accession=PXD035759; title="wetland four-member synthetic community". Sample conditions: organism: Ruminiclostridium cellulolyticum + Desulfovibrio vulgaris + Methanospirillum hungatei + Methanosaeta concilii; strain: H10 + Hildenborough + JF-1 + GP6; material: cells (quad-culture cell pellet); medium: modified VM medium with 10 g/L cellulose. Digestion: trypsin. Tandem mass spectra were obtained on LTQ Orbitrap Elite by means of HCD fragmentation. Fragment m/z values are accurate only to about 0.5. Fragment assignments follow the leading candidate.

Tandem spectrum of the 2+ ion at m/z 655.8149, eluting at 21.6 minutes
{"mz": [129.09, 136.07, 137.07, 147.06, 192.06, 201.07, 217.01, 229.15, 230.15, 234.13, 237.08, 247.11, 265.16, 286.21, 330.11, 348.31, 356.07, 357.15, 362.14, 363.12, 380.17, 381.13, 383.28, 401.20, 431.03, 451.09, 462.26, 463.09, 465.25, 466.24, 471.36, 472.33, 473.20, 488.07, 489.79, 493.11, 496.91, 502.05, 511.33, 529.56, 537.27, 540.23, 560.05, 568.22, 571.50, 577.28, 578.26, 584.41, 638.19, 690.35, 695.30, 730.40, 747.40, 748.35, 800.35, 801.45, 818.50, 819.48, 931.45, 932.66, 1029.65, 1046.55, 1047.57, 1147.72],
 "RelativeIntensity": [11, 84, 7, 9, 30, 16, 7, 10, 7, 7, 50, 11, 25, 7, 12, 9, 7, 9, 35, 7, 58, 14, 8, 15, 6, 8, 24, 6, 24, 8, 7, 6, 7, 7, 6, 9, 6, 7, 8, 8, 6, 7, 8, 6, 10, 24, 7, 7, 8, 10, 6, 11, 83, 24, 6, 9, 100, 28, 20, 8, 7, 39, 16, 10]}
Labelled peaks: y1 at 147.06; y2 at 234.13; y3 at 348.31; y4 at 462.26; y5 at 577.28; y6 at 690.35; y7 at 747.40; y8 at 818.50; y9 at 931.45; y10 at 1046.55; y11 at 1147.72; b2 at 265.16; b3 at 380.17; y1-H2O at 129.09; y7-NH3 at 730.40; y8-H2O at 800.35; y8-NH3 at 801.45; b2-H2O at 247.11; b3-H2O at 362.14; a2 at 237.08; a4 at 465.25; b3 M+1 at 381.13; y4 M+1 at 463.09; y5 M+1 at 578.26; y7 M+1 at 748.35; y8 M+1 at 819.48; y10 M+1 at 1047.57
Possible peptides:
#1 YTDIAGLDNNSK (prob. 99%)
Modified residues: none
Chemical formula: C55H87N15O22
Calculated monoisotopic mass: 1309.6150 Da
Precursor error: +0.2 ppm
Backbone bonds with an ion: 11 of 11
Protein's organism: Ruminiclostridium cellulolyticum
Observed mass: 1309.615 Da
Order not fixed by the main ion series: none